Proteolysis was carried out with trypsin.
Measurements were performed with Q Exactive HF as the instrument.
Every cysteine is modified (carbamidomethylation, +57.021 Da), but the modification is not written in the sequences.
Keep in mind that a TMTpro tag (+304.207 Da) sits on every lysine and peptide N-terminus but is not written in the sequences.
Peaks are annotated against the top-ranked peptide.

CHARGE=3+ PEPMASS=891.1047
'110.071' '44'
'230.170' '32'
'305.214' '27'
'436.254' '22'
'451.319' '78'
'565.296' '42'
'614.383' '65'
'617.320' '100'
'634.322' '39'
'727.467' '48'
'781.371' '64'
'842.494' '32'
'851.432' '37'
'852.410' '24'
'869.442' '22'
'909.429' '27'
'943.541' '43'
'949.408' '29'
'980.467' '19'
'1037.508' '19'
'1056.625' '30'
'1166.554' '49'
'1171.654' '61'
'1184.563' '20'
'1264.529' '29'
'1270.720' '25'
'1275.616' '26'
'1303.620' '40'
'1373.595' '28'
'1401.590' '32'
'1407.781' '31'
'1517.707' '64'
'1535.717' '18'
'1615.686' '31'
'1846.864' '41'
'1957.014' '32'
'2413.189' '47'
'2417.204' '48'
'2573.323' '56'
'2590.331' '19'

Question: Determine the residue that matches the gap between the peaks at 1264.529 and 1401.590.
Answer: The gap is 137.061, which matches histidine (H), residue mass 137.059.

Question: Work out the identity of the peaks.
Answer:
y1 +K: 451.319
y2 +Y: 614.383
y3 +I: 727.467
y4 +D: 842.494
y5 +T: 943.541
y6 +L: 1056.625
y7 +D: 1171.654
y8 +V: 1270.720
y9 +H: 1407.781
y13: 1957.014
b5: 949.408
b7 +WE: 1264.529
b8 +H: 1401.590
b10 +VD: 1615.686
b3-98: 617.320
b5-98: 851.432
b6-98: 1037.508
b7-98: 1166.554
b8-98: 1303.620
b10-98: 1517.707
b13-98: 1846.864
a8: 1373.595
imm. H: 110.071
whole tag: 305.214

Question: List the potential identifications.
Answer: ENS[Phospho]PHWEHVDLTDIYK
Reliability: 0.99

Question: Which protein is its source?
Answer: Glutamate receptor ionotropic, NMDA 2B (Grin2b, Q00960), residues 1141 to 1156.

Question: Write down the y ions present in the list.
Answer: y1, y2, y3, y4, y5, y6, y7, y8, y9 and y13.

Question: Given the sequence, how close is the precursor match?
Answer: Calculation gives m/z 891.1065, hence an error of -2.0 ppm.